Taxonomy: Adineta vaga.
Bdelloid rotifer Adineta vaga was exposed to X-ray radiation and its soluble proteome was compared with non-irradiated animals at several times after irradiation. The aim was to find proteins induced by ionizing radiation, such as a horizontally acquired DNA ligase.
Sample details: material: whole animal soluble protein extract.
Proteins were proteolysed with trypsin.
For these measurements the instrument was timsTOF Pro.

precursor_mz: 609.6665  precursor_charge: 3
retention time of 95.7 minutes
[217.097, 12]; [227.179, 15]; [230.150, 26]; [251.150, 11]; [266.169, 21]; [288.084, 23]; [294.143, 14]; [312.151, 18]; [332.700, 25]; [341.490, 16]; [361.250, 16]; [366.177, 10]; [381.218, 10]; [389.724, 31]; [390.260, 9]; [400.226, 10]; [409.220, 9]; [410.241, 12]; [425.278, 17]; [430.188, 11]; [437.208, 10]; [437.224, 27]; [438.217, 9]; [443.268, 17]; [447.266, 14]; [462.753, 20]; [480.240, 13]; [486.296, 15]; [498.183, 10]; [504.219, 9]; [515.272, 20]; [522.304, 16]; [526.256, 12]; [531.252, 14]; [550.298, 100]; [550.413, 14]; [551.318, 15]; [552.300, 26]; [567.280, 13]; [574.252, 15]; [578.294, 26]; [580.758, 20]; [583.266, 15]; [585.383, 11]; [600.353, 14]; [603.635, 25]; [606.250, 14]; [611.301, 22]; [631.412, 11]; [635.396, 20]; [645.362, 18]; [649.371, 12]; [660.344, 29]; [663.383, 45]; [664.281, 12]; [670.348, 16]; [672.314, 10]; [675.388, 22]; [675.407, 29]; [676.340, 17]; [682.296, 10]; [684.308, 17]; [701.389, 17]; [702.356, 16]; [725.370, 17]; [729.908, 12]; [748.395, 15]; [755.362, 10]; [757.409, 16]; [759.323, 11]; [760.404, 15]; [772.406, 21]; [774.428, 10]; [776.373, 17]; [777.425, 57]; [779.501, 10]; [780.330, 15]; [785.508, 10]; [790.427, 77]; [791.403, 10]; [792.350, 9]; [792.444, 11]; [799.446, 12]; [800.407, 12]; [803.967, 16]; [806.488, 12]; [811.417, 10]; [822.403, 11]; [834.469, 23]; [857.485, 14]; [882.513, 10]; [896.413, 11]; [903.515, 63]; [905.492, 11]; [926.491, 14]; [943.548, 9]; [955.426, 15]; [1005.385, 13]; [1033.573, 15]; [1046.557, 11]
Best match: HIDAILNFLDSLNITK
P(correct): 90%
PTMs: none
Precursor mass error: -8.8 ppm
Stretches of unproven order: H1-I2, A4-I5, S11-N13, I14-K16
Fragment ions:
- 361.25: y(3) +ITK
- 675.41: y(6) +SLN
- 790.43: y(7) +D
- 903.52: y(8) +L
- 251.15: b(2) +HI
- 366.18: b(3) +D
- 550.30: b(5) +AI
- 663.38: b(6) +L
- 777.43: b(7) +N
- 462.75: b(8)(2+) +F
- 230.15: y(2)-18
- 760.40: b(7)-17
- 725.37: b(13)-17(2+)
- 522.30: a(5)